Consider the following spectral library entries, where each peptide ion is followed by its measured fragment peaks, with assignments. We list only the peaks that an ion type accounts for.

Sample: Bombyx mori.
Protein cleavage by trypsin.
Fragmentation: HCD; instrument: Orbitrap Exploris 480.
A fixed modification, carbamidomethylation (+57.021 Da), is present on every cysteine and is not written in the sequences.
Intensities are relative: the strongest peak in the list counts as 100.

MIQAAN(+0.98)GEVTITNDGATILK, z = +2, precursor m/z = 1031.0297
200.103;38% <internal QA>
217.137;92% <a(2)+>
242.151;21% <internal IQ>
245.132;36% <b(2)+>
260.198;18% <y(2)+>
271.141;31% <internal QAA>
302.098;11% <internal N(+0.98)GE>
313.187;12% <internal IQA>
373.138;7% <internal AN(+0.98)GE>
373.191;100% <b(3)+>
384.224;8% <internal IQAA>
444.229;55% <b(4)+>
474.330;17% <y(4)+>
487.273;7% <a(5)+>
515.269;18% <b(5)+>
602.390;47% <y(6)+>
717.417;14% <y(7)+>
831.459;26% <y(8)+>
899.969;13% <y(18)-H2O++>
932.507;72% <y(9)+>
1045.594;32% <y(10)+>
1146.640;82% <y(11)+>
1245.709;40% <y(12)+>
1374.753;21% <y(13)+>
1431.777;39% <y(14)+>
1528.799;10% <y(15)-H2O+>
1529.793;10% <y(15)-H2O+ isotope>
1546.798;98% <y(15)+>
1617.838;57% <y(16)+>
1688.878;37% <y(17)+>
1799.911;7% <y(18)-NH3+>
Est. probability: 99%

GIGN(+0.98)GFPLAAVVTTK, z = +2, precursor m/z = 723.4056
171.113;17% <b(2)+>
173.056;2% <internal GN(+0.98)>
177.103;4% <internal GF-CO>
183.150;6% <internal PL-CO>
205.098;4% <internal GF>
211.145;5% <internal PL>
228.134;5% <b(3)+>
230.078;4% <internal GN(+0.98)G>
242.151;2% <internal AAV>
248.162;4% <y(2)+>
282.183;8% <internal PLA>
341.220;3% <internal AAVV>
343.163;8% <b(4)+>
349.210;11% <y(3)+>
353.220;15% <internal PLAA>
377.148;4% <internal GN(+0.98)GF>
382.172;2% <b(5)-H2O+>
448.278;13% <y(4)+>
450.284;12% <y(9)++>
452.288;21% <internal PLAAV>
519.258;16% <a(6)+>
529.241;11% <b(6)-H2O+>
547.253;3% <b(6)+>
547.346;7% <y(5)+>
551.358;13% <internal PLAAVV>
618.385;10% <y(6)+>
689.421;15% <y(7)+>
802.509;9% <y(8)+>
828.429;2% <b(9)+>
881.541;3% <y(9)-H2O+>
899.558;100% <y(9)+>
1046.622;4% <y(10)+>
1103.646;7% <y(11)+>
1218.675;2% <y(12)+>
1275.700;10% <y(13)+>
Est. probability: 99%

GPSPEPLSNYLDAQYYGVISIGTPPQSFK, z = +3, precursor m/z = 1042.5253
221.093;6% <internal YG>
227.103;7% <internal PE>
242.114;6% <b(3)+>
294.182;5% <y(2)+>
299.139;9% <internal YY-CO>
315.130;7% <internal DAQ>
327.134;9% <internal YY>
381.215;8% <y(3)+>
384.155;11% <internal YYG>
410.203;6% <internal PPQS>
468.211;27% <b(5)+>
557.274;5% <internal PPQSF>
575.288;8% <internal PLSNY>
606.327;12% <y(5)+>
678.348;12% <b(7)+>
685.369;7% <y(6)-H2O+>
703.380;100% <y(6)+>
765.383;6% <b(8)+>
804.425;21% <y(7)+>
843.437;12% <y(8)-H2O+>
861.449;52% <y(8)+>
879.422;5% <b(9)+>
974.536;15% <y(9)+>
1044.540;6% <y(10)-NH3+>
1061.566;32% <y(10)+>
1155.570;9% <b(11)+>
1157.621;5% <y(11)-NH3+>
1174.651;17% <y(11)+>
1270.601;12% <b(12)+>
1330.735;8% <y(13)+>
1341.637;7% <b(13)+>
1452.675;8% <b(14)-NH3+>
1469.699;21% <b(14)+>
1632.768;8% <b(15)+>
1633.760;9% <b(15)+ isotope>
Est. probability: 99%

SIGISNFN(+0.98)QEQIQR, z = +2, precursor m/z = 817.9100
171.113;8% <internal IG>
173.129;64% <a(2)+>
175.120;30% <y(1)+>
201.124;41% <b(2)+>
202.083;10% <internal SN>
240.136;5% <b(3)-H2O+>
258.146;82% <b(3)+>
303.178;18% <y(2)+>
343.235;16% <a(4)+>
371.234;5% <b(4)+>
416.265;12% <y(3)+>
527.294;4% <y(4)-NH3+>
532.266;6% <y(8)++>
544.321;15% <y(4)+>
673.366;26% <y(5)+>
784.399;6% <y(6)-NH3+>
801.425;65% <y(6)+>
899.424;10% <y(7)-NH3+>
916.452;85% <y(7)+>
1063.519;42% <y(8)+>
1177.563;30% <y(9)+>
1246.592;6% <y(10)-H2O+>
1247.571;10% <y(10)-NH3+>
1264.596;100% <y(10)+>
1434.705;24% <y(12)+>
Est. probability: 99%